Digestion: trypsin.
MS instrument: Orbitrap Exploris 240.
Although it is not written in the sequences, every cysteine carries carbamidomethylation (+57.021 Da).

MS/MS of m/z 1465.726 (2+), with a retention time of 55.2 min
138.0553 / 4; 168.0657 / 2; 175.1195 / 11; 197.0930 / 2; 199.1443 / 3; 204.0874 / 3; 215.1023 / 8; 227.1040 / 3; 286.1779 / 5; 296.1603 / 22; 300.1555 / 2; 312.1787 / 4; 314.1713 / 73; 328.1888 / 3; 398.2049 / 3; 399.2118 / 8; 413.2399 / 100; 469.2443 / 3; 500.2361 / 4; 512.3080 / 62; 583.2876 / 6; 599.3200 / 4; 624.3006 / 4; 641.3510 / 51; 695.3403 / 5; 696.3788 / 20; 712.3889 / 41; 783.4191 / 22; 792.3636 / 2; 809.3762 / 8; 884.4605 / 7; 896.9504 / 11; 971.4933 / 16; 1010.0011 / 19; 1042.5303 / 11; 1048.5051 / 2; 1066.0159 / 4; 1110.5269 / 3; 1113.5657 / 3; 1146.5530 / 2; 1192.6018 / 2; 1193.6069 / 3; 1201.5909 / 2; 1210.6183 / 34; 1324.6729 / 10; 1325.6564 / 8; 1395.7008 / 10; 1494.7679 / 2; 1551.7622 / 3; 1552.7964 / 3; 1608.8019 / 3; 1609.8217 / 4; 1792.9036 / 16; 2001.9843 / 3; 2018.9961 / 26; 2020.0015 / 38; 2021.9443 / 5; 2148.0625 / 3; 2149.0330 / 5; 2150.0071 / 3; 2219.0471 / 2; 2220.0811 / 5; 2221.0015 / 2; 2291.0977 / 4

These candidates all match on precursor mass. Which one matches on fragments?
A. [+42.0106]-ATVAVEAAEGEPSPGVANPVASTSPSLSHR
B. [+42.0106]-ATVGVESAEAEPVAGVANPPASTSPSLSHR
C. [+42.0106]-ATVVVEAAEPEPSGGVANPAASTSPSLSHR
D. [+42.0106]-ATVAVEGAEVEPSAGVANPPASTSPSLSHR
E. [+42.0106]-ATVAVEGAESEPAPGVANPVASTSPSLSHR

Option C: [+42.0106]-ATVVVEAAEPEPSGGVANPAASTSPSLSHR. Matches among the b and y ions: 12 for A, 12 for B, 26 for C, 12 for D and 12 for E.

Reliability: confident
Peak assignments: y1 = 175.12, y2 = 312.18, y3 = 399.21, y5 = 599.32, y6 = 696.38, y8 = 884.46, y9 = 971.49, y10 = 1042.53, y11 = 1113.57, y12 = 1210.62, y13 = 1324.67, y14 = 1395.70, y15 = 1494.77, y17 = 1608.80, y19 = 1792.90, y19 2+ = 896.95, y21 = 2019.00, y21 2+ = 1010.00, b2 = 215.10, b3 = 314.17, b4 = 413.24, b5 = 512.31, b6 = 641.35, b7 = 712.39, b8 = 783.42, b23 = 2148.06, y12-H2O = 1192.60, y21-NH3 = 2001.98, y22-NH3 2+ = 1066.02, b2-H2O = 197.09, b3-H2O = 296.16, a3 = 286.18, int(VV) = 199.14, int(EP) = 227.10, int(VEA) = 300.16, int(VVE) = 328.19, int(PSGGV) = 398.20, int(PSGGVA) = 469.24, y12-H2O 13C = 1193.61, y21 13C = 2020.00